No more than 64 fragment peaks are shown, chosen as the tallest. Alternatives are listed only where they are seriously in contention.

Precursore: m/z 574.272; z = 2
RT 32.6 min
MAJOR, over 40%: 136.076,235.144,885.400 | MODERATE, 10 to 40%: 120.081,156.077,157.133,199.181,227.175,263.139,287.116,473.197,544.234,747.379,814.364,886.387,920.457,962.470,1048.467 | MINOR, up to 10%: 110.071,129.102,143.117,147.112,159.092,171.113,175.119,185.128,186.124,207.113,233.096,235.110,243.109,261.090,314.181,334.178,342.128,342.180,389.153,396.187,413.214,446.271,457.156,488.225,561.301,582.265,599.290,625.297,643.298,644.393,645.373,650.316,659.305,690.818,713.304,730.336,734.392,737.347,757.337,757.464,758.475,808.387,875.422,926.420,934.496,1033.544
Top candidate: VYAGNVAWMH
ID confidence: 0.99
Formula: C53H74N14O13S
Bonds covered: 9 of 9
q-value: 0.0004
Observed mass: 1146.529 Da
Residues the ladder does not order: none
Peak identities: 110.071 (immonium H) | 136.076 (immonium Y) | 143.117 (internal VA-CO) | 156.077 (y1) | 159.092 (immonium W) | 171.113 (internal VA) | 207.113 (internal YA-CO) | 235.110 (internal YA) | 235.144 (a2) | 243.109 (internal AGN) | 263.139 (b2) | 287.116 (y2) | 334.178 (b3) | 342.180 (internal AGNV) | 473.197 (y3) | 544.234 (y4) | 643.298 (y5) | 757.337 (y6) | 814.364 (y7) | 885.400 (y8) | 1048.467 (y9)

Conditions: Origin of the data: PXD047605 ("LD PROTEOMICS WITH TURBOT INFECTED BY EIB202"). Organism: Scophthalmus maximus. Sample conditions: material: liver lipid droplets; time: 48 hours post-injection; treatment: PBS injection (control). The digestion used trypsin. Instrument used: Q Exactive HF. Fragmentation used: HCD.